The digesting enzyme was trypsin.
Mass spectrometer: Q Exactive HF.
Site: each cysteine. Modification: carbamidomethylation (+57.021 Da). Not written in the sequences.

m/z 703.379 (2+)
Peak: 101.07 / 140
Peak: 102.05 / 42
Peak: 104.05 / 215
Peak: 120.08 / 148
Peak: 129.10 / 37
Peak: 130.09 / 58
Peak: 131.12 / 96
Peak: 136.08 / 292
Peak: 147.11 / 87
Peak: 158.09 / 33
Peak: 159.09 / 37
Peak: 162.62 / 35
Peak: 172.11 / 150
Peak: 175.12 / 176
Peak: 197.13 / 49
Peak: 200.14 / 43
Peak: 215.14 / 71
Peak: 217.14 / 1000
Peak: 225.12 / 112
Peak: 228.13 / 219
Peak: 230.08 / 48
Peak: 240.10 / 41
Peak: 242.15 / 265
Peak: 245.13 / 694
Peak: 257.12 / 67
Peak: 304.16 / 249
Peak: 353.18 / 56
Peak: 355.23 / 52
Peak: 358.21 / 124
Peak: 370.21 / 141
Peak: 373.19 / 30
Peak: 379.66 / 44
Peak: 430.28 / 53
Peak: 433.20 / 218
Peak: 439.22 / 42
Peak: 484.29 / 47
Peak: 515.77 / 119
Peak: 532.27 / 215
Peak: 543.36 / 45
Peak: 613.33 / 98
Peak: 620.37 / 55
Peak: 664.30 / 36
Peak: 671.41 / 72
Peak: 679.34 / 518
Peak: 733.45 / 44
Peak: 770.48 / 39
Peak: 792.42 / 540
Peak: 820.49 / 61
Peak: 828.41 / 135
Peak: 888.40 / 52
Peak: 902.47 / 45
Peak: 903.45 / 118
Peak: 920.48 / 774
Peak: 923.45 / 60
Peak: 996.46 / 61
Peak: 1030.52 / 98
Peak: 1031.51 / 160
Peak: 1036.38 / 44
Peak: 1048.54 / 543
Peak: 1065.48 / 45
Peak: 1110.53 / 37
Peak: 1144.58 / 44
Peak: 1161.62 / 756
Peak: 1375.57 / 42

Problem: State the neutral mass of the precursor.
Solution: It comes to 1404.743 Da, via (m/z − 1.00728) × 2.

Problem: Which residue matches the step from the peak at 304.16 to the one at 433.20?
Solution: Observed difference: 129.04. Matching residue: glutamate (E). Residue mass: 129.04.

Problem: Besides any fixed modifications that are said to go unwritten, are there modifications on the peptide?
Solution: No, nothing to report.

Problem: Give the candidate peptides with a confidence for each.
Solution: {"MILQQLFVEER": 0.99}

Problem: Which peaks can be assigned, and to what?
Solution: {"y1": 175.12, "y2": 304.16, "y3": 433.20, "y4": 532.27, "y5": 679.34, "y6": 792.42, "y7": 920.48, "y8": 1048.54, "y9": 1161.62, "b2": 245.13, "b3": 358.21, "y1-NH3": 158.09, "y7-H2O": 902.47, "y7-NH3": 903.45, "y8-H2O": 1030.52, "y8-NH3": 1031.51, "y8-H2O^2": 515.77, "y9-NH3": 1144.58, "a2": 217.14, "internal LQ": 242.15, "internal QQ": 257.12, "internal ILQ": 355.23, "internal LQQ": 370.21, "imm Q": 101.07, "imm E": 102.05, "imm M": 104.05, "imm F": 120.08}

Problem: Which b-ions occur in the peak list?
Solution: b2 and b3.

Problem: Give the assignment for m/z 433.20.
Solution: Peak m/z 433.20 -> y3: the last 3 residues (EER), charge 1+.

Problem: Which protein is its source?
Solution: Uncharacterized protein LOC116306312 (LOC116306312, A0A6P8J3P4, Actinia tenebrosa), residues 61 to 71; the same sequence is also encoded elsewhere (other genes: 1).